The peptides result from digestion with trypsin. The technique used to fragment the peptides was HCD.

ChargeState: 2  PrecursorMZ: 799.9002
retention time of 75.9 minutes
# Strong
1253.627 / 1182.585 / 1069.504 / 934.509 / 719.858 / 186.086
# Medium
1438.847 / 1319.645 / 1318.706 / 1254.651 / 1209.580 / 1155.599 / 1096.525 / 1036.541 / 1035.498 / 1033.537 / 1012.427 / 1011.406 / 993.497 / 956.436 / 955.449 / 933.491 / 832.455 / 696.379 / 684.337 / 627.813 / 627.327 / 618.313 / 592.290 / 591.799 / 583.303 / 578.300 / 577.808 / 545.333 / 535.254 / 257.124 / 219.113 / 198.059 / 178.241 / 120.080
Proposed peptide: FAVQHISGDGGLANAAA, confident
Formula: C69H107N21O23
Error: +0.6 ppm
Matched intensity: 56%
Observed mass: 1597.786 Da
Order not fixed by the main ion series: F1-A2, V3-H5, S7-D9
Peak annotations:
1069.50,b11+
719.86,b15++
1182.59,b12+
186.09,internal-AN
1253.63,b13+
257.12,internal-ANA
583.30,b5+
591.80,b12++
684.34,b14++
696.38,b6+
535.25,b11++
627.33,b13++
120.08,imm. F
219.11,b2+
955.45,b9+
618.31,b13-H2O++